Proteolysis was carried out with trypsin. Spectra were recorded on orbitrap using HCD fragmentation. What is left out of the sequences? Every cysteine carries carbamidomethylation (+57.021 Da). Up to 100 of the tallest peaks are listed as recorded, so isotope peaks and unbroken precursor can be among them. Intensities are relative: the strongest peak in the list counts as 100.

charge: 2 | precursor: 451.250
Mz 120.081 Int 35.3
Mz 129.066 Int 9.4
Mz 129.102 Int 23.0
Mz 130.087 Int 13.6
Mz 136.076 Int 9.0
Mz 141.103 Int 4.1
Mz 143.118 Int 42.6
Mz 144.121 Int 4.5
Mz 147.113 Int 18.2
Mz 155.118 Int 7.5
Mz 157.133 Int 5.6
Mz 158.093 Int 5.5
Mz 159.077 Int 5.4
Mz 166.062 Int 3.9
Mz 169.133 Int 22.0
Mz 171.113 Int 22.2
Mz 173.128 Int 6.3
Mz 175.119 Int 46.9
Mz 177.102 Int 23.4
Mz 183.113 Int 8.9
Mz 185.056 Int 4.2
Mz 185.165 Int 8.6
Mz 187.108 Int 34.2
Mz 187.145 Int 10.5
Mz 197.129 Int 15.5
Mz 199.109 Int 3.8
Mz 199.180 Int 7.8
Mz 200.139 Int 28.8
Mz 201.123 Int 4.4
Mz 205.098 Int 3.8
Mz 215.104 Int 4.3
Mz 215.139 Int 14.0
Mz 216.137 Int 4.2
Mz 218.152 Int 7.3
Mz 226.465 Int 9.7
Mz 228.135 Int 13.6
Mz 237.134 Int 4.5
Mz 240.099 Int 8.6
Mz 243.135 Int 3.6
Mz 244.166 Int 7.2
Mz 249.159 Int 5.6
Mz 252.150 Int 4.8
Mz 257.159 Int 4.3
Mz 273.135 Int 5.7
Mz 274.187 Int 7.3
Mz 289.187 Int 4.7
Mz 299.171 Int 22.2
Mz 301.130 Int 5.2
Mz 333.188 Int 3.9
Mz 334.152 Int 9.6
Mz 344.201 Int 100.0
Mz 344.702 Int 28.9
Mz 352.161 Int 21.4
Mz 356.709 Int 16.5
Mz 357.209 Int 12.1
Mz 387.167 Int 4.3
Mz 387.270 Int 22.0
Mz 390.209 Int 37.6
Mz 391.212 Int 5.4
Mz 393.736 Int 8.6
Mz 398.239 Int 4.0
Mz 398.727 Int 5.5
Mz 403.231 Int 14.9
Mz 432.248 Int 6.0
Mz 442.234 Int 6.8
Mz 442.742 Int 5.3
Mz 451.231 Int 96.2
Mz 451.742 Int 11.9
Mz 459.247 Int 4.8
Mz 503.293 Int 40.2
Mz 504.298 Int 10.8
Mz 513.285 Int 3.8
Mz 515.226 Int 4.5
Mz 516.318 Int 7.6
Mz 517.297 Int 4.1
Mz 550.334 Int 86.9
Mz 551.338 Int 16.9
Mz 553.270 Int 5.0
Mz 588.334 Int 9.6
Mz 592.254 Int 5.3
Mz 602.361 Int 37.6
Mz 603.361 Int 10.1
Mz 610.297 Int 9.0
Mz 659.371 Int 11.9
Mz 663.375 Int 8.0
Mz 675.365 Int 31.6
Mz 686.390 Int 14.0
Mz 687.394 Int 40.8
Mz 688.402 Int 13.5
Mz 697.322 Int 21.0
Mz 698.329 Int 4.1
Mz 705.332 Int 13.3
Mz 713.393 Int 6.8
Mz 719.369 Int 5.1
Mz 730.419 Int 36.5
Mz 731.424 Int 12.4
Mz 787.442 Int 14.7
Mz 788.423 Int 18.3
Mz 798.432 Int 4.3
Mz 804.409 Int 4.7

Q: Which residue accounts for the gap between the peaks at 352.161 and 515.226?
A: The residue mass of tyrosine (Y) is 163.063, which matches the gap of 163.065.

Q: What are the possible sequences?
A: DVHYIVR (confident, 99%)

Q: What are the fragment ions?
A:
- 175.119: y1
- 274.187: y2
- 387.270: y3
- 550.334: y4
- 687.394: y5
- 344.201: y5(2+)
- 393.736: y6(2+)
- 215.104: b2
- 352.161: b3
- 515.226: b4
- 158.093: y1-17
- 257.159: y2-17
- 334.152: b3-18
- 610.297: b5-18
- 187.108: a2
- 513.285: int VHYI
- 136.076: immonium Y
- 344.702: y5(2+) iso1
- 551.338: y4 iso1
- 688.402: y5 iso1

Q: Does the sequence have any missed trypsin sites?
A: It has none.

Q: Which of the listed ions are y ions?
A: y1, y2, y3, y4, y5 and y6.